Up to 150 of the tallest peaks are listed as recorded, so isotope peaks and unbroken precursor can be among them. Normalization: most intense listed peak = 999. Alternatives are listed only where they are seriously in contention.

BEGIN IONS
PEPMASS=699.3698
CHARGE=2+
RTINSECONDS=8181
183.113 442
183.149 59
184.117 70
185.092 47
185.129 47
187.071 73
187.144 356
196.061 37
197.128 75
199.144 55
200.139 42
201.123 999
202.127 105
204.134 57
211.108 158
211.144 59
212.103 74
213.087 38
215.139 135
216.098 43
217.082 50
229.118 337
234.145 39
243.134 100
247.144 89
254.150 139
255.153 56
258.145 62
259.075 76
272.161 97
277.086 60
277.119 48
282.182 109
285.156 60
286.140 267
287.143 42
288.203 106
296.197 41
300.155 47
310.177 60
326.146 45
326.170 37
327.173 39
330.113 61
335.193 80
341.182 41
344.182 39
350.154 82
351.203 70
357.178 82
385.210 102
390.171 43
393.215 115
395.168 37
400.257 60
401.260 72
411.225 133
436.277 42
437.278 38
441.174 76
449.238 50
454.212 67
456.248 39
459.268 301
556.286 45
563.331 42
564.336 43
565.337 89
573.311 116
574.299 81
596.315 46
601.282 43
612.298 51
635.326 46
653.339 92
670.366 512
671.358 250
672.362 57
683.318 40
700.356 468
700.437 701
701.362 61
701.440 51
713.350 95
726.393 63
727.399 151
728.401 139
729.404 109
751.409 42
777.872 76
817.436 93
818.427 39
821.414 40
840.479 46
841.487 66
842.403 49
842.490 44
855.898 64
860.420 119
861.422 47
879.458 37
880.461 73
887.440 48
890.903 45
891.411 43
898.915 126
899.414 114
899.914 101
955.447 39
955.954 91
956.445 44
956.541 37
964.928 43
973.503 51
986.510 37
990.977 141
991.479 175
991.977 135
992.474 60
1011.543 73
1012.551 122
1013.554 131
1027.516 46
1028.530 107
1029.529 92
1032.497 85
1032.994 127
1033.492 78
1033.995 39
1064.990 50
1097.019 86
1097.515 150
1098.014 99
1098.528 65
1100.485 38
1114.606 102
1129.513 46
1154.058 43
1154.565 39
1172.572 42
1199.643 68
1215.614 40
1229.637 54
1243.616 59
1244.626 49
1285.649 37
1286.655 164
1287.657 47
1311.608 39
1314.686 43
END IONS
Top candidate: LDPVIGRDDEIR [toss-up]; LGDTGNLYQFLR via the M+1 peak [long shot]
Peaks accounted for, taking the likeliest candidate: a2+ 201.12; a2+ isotope 202.13; b2-H2O+ 211.11; b2+ 229.12; y2+ 288.20; b3+ 326.17; y7-H2O+ 842.40; y7+ 860.42; y7+ isotope 861.42; y8+ 973.50

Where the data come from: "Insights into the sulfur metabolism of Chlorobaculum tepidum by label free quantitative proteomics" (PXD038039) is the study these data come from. The specimen is from Chlorobaculum tepidum TLS. Peptides were produced with trypsin as the protease. MS/MS fragmentation: HCD.